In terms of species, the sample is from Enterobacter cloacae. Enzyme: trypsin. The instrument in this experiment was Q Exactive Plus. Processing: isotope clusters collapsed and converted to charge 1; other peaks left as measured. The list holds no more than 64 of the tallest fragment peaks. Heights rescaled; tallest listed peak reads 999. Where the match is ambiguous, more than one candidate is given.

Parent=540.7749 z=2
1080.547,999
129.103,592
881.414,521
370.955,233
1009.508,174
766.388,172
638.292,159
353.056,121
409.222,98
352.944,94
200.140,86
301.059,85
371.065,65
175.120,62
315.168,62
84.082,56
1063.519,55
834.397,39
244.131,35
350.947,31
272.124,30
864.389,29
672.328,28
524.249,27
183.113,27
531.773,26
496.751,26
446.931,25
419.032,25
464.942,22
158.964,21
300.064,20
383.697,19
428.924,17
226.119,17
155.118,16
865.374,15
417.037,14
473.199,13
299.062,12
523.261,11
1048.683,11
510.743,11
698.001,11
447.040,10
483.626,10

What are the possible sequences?
AKDKNDSFR
Estimated probability: 0.99
Competing matches: none in contention

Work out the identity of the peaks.
175.12 y1; 409.22 y3; 524.25 y4; 638.29 y5; 766.39 y6; 383.70 y6 2+; 881.41 y7; 1009.51 y8; 200.14 b2; 315.17 b3; 672.33 b6; 864.39 y7-NH3; 496.75 y8-NH3 2+; 183.11 b2-NH3; 531.77 parent-H2O 2+; 1080.55 parent; 473.20 DKND internal; 84.08 Imm-K-NH3

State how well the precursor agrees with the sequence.
That is an error of -0.7 ppm, since the calculated m/z is 540.7753.